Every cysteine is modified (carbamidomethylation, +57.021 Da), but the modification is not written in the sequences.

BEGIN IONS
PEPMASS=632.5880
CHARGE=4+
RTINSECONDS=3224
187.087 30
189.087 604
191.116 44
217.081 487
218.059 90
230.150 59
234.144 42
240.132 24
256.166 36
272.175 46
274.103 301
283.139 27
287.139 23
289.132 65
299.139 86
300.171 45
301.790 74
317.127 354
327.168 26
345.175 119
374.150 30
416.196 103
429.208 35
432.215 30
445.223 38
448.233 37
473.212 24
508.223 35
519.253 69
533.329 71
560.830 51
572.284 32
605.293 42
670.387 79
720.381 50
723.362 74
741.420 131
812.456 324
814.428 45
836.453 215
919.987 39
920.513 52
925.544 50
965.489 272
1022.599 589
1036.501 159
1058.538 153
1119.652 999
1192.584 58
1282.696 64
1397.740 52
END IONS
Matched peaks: 234.14 = y2 +SK, 533.33 = y5 +SVL, 670.39 = y6 +H, 741.42 = y7 +A, 812.46 = y8 +A, 925.54 = y9 +I, 1022.60 = y10 +P, 1119.65 = y11 +P, 1397.74 = y13 +DY, 217.08 = b2 +SE, 274.10 = b3 +G, 189.09 = a2, 218.06 = internal CG, 230.15 = internal TK, 256.17 = internal GVV, 317.13 = internal GVC, 327.17 = internal TKD-H2O, 345.18 = internal TKD, 374.15 = internal GVCG, 416.20 = internal VCGV
Proposed sequence: SEGVCGVVITKDYPPIAAHSVLSK (prob. 99%)
Monoisotopic mass: 2526.3152 Da; Error: +3.0 ppm; Share of listed intensity explained: 69%; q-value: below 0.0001; Protein: Synaptobrevin homolog YKT6 (SMACR_01930, A0A8S8ZGL1); Observed mass: 2526.323 Da

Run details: Organism of origin: Sordaria macrospora. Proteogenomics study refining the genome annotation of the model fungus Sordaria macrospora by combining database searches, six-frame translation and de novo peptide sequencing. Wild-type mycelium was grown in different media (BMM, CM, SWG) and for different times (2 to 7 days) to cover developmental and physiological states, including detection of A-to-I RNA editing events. The sample: strain: R19027 (wild type); genotype: wild type; genome: PRJNA391581; material: mycelium; time: 7 days; medium: BMM liquid medium; method: trypsin digestion, pH 8. The proteins were cleaved with trypsin.